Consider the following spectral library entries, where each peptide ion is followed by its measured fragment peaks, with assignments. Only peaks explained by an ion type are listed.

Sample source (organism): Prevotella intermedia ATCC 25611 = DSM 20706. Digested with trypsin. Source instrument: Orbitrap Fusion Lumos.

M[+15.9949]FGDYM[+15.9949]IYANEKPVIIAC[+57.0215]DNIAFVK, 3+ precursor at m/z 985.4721
120.080 40 immonium F;
129.102 100 y(1)-H2O;
130.086 14 y(1)-NH3;
136.075 69 immonium Y;
147.113 45 y(1);
197.128 30 y(3)^2+;
246.181 13 y(2);
267.116 51 a(2);
295.112 19 b(2);
393.250 22 y(3);
403.161 14 b(4)-CH4SO;
464.288 17 y(4);
467.162 13 b(4);
806.443 9 y(7);
966.464 9 y(8);
1037.507 25 y(9);
1150.603 19 y(10);
1263.664 10 y(11);
1264.675 11 y(11) isotope;
1459.798 31 y(13)
Probability correct: 0.99

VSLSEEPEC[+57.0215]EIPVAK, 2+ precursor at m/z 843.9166
129.102 10 y(1)-H2O;
147.112 7 y(1);
159.112 3 a(2);
169.097 9 b(2)-H2O;
169.133 4 internal PV-CO;
187.107 12 b(2);
197.128 6 internal PV;
199.071 4 internal SE-H2O;
200.139 4 y(2)-H2O;
201.123 14 y(2)-NH3;
217.081 13 internal SE;
218.149 19 y(2);
227.102 5 internal EP;
259.092 6 internal EE;
268.165 8 internal PVA;
270.144 7 internal SLS-H2O;
282.181 16 b(3)-H2O;
288.155 4 internal SLS;
290.081 6 internal EC[+57.0215];
328.113 5 internal SEE-H2O;
346.124 19 internal SEE;
369.212 4 b(4)-H2O;
387.133 7 internal PEC[+57.0215];
387.223 4 b(4);
403.164 9 internal C[+57.0215]EI;
414.271 100 y(4);
498.255 4 b(5)-H2O;
516.175 28 internal EPEC[+57.0215];
521.765 11 y(9)^2+;
527.355 10 y(5);
629.259 21 internal PEC[+57.0215]EI;
656.395 4 y(6);
816.425 7 y(7);
945.470 5 y(8);
1042.522 67 y(9);
1153.557 7 y(10)-H2O;
1171.565 14 y(10);
1300.608 7 y(11);
1387.639 16 y(12)
Probability correct: 0.99

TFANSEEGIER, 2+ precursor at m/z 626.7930
102.055 2 immonium E;
120.080 11 immonium F;
143.118 4 internal GI-CO;
158.092 2 y(1)-NH3;
171.113 3 internal GI;
175.119 14 y(1);
186.087 4 internal AN;
191.118 4 internal FA-CO;
217.081 3 internal SE;
219.113 2 internal FA;
221.128 100 a(2);
249.123 36 b(2);
273.120 3 internal ANS;
304.162 6 y(2);
320.161 5 b(3);
474.266 18 y(4);
585.301 2 y(5)-H2O;
603.310 13 y(5);
714.336 2 y(6)-H2O;
732.351 12 y(6);
819.382 24 y(7);
916.403 8 y(8)-NH3;
933.425 34 y(8);
986.451 3 y(9)-H2O;
987.438 14 y(9)-NH3;
1004.463 73 y(9);
1151.522 2 y(10)
Probability correct: 0.99

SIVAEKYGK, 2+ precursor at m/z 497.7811
84.080 16 immonium K-NH3;
86.096 37 immonium L/I;
101.107 2 immonium K;
129.102 41 y(1)-H2O;
130.086 12 y(1)-NH3;
136.075 5 immonium Y;
143.118 5 internal VA-CO;
147.113 15 y(1);
171.113 5 internal VA;
173.128 100 a(2);
183.113 2 b(2)-H2O;
201.123 39 b(2);
204.134 4 y(2);
240.134 7 internal EK-H2O;
258.145 5 internal EK;
300.155 4 internal VAE;
300.192 5 b(3);
329.182 3 internal AEK;
348.190 4 y(6)^2+;
367.197 12 y(3);
397.724 13 y(7)^2+;
428.250 4 internal VAEK;
492.245 4 internal AEKY;
495.292 8 y(4);
606.324 3 y(5)-H2O;
624.335 12 y(5);
677.361 2 y(6)-H2O;
695.371 36 y(6);
776.430 3 y(7)-H2O;
794.439 43 y(7)
Probability correct: 0.99